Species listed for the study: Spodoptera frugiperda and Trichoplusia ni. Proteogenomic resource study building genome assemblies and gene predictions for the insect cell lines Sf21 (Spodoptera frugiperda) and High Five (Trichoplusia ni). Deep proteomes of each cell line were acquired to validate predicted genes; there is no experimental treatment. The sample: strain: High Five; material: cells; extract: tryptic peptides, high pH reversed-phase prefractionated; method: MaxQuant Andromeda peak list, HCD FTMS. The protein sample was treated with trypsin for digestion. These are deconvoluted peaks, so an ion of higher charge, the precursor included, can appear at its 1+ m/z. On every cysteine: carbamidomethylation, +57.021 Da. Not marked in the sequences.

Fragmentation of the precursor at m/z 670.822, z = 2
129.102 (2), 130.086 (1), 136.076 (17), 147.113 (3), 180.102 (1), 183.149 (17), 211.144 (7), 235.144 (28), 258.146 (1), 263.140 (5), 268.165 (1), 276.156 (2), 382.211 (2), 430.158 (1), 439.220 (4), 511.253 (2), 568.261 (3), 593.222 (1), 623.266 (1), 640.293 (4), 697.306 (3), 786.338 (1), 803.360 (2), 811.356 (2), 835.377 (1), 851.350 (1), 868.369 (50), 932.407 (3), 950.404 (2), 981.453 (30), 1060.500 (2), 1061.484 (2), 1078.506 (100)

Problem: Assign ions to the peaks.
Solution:
147.113  y1 +K
276.156  y2 +E
439.220  y3 +Y
568.261  y4 +E
697.306  y5 +E
868.369  y7 +GN
981.453  y8 +L
1078.506  y9 +P
263.140  b2 +YV
129.102  y1-H2O
130.086  y1-NH3
258.146  y2-H2O
851.350  y7-NH3
1060.500  y9-H2O
1061.484  y9-NH3
235.144  a2
183.149  int PL-CO
211.144  int PL
268.165  int PLG
382.211  int PLGN
430.158  int GNEE
511.253  int PLGNE
640.293  int PLGNEE
136.076  immonium Y

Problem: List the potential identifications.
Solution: YVPLGNEEYEK
Chance of being right: 99%

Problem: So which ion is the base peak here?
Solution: mz=1078.506; ion=y9; description=the last 9 residues (PLGNEEYEK), charge 1+